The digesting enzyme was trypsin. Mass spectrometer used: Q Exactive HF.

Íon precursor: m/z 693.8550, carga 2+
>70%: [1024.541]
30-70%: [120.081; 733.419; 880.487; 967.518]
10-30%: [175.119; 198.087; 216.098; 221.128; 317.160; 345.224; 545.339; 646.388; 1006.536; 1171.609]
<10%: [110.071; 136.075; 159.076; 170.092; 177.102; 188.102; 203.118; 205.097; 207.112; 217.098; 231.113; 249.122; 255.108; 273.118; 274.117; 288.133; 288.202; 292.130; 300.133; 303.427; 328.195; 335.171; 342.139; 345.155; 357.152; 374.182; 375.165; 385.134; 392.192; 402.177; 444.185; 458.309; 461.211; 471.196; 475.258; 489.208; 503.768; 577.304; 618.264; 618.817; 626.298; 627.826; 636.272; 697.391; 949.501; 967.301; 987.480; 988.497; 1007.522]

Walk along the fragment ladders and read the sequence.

The 2+ precursor ion, m/z 693.8550, has neutral mass 1385.695 Da.

y ladder, starting at 19.018 for water plus a proton, read from the C-terminus:
y1 175.119: +156.101 = R
y2 288.202: +113.083 = L/I
y3 345.224: +57.022 = G
y4 458.309: +113.085 = L/I
y5 545.339: +87.030 = S
y6 646.388: +101.049 = T
y7 733.419: +87.031 = S
y8 880.487: +147.068 = F
y9 967.518: +87.031 = S
y10 1024.541: +57.023 = G
y11 1171.609: +147.068 = F
From the last y ion up to MH+: 215.09 = perhaps N + T, or Q + S (order unknown)

These steps get as far as {215.09}FGSFSTSLGLR, leaving the gaps open. Mass does not tell L from I, so L stands for either.

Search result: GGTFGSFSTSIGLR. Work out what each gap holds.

The gap of 215.09 is GGT, calculated 215.091.
Peptide mass: 1385.694 Da (calculated).

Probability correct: 0.99
Assignments: imm F 120.081; internal GT 159.076; y1 175.119; internal FG-CO 177.102; a3 188.102; b3-H2O 198.087; internal FG 205.097; b3 216.098; internal TF-CO 221.128; internal TF-H2O 231.113; internal TF 249.122; internal FGS-H2O 274.117; y2 288.202; internal FGS 292.130; y3-NH3 328.195; b4-H2O 345.155; y3 345.224; b5-H2O 402.177; y4 458.309; y9-H2O^2 475.258; b6-H2O 489.208; y10-H2O^2 503.768; y5 545.339; y11-H2O^2 577.304; y12-H2O^2 627.826; b7-H2O 636.272; y6 646.388; y7 733.419; y8 880.487; y9-H2O 949.501; y9 967.518; y10-H2O 1006.536; y10-NH3 1007.522; y10 1024.541; y11 1171.609